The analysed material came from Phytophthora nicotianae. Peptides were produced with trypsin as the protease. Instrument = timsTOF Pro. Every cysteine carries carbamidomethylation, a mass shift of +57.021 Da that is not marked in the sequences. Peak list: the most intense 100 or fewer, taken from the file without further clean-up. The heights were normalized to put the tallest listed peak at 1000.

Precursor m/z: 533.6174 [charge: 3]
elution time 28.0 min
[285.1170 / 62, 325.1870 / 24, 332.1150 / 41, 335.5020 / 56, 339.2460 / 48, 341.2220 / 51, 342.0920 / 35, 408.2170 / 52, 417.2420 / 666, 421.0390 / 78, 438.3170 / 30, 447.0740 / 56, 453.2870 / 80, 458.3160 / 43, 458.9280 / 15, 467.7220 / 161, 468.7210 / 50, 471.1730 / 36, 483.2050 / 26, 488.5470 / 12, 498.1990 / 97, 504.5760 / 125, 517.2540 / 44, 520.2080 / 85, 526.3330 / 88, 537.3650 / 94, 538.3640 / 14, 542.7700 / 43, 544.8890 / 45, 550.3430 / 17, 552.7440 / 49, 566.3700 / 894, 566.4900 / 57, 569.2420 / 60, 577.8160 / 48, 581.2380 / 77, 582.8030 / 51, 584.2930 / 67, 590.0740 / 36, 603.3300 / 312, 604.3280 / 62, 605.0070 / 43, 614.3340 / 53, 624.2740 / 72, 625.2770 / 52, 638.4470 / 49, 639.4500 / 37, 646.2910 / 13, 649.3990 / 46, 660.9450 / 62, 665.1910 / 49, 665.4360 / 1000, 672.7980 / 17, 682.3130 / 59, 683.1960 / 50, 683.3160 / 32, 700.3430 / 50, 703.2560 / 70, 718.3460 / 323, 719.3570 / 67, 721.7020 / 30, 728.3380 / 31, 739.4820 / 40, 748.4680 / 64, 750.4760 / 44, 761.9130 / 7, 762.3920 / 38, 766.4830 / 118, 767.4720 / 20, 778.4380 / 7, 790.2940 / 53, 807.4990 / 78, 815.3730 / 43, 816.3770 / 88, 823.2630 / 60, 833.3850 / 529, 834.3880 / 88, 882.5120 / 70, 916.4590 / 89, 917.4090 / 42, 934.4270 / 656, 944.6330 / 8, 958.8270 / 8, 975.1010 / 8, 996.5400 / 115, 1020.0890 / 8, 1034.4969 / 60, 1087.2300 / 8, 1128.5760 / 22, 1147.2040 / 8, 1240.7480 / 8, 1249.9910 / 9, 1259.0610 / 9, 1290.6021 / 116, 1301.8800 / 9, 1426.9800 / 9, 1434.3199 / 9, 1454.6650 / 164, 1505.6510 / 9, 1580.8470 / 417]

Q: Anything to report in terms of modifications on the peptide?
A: Modifications to report: none.

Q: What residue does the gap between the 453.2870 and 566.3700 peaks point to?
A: Observed difference: 113.0830. Matching residue: leucine or isoleucine (L/I). Residue mass: 113.0841.

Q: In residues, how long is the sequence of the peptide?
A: 13 residues.

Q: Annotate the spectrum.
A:
m/z 325.1870: PQV internal
m/z 341.2220: QVL internal
m/z 417.2420: y3
m/z 453.2870: b4
m/z 467.7220: y7^2
m/z 517.2540: y8^2
m/z 566.3700: b5
m/z 582.8030: b10-H2O^2
m/z 603.3300: y4
m/z 604.3280: y4 13C
m/z 614.3340: y10-H2O^2
m/z 665.4360: b6
m/z 700.3430: y5-H2O
m/z 718.3460: y5
m/z 748.4680: b7-H2O
m/z 766.4830: b7
m/z 815.3730: y6-H2O
m/z 833.3850: y6
m/z 834.3880: y6 13C
m/z 917.4090: y7-NH3
m/z 934.4270: y7
m/z 996.5400: b9
m/z 1128.5760: y9-H2O

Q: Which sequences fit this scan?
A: KPQVLVTDDWELR (90%)

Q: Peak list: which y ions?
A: y3, y4, y5, y6, y7 and y8.